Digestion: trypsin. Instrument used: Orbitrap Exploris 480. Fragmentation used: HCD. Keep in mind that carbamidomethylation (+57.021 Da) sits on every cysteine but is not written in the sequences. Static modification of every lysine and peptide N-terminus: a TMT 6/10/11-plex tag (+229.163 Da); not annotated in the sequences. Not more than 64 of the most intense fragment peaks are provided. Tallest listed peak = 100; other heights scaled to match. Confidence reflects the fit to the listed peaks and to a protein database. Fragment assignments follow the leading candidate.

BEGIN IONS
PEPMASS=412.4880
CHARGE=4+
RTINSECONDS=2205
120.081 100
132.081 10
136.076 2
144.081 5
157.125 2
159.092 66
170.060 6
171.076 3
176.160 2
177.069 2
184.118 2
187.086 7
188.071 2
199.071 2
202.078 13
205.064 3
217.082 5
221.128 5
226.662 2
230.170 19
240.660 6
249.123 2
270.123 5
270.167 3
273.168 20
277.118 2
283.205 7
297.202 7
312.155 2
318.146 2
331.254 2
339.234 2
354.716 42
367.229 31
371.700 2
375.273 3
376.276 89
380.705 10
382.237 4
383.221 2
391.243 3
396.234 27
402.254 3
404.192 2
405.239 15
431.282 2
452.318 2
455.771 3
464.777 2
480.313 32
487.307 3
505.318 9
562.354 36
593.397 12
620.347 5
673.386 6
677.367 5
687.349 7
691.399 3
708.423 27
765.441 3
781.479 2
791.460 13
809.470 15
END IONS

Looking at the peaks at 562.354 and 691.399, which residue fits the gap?
The residue matching the gap of 129.045 is glutamate (E), residue mass 129.043.

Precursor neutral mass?
Evaluating 4 × (m/z − 1.00728) gives 1645.923 Da.

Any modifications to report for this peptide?
Modifications to report: none.

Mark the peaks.
immonium F (120.081) | immonium W (159.092) | b1(2+) (184.118) | int. DT-H2O (199.071) | int. DT (217.082) | int. TF-CO (221.128) | cleaved tag (230.170) | b2(2+) (240.660) | int. TF (249.123) | y2-NH3(2+) (273.168) | int. FE (277.118) | b3(2+) (297.202) | a1 (339.234) | b4(2+) (354.716) | b1 (367.229) | y1 (376.276) | b5-H2O(2+) (396.234) | b5(2+) (405.239) | a2 (452.318) | b2 (480.313) | y2 (562.354) | b3 (593.397) | y3-H2O (673.386) | y3 (691.399) | b4 (708.423) | a5 (781.479) | b5-H2O (791.460) | b5 (809.470)

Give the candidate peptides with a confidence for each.
HLLDTFEWK, 99%

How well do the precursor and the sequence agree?
A theoretical m/z of 412.4881 puts the error at -0.3 ppm.

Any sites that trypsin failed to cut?
No missed sites.

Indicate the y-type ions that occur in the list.
y1, y2 and y3.

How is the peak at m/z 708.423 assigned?
m/z 708.423: b4, the first 4 residues (HLLD), charge 1+.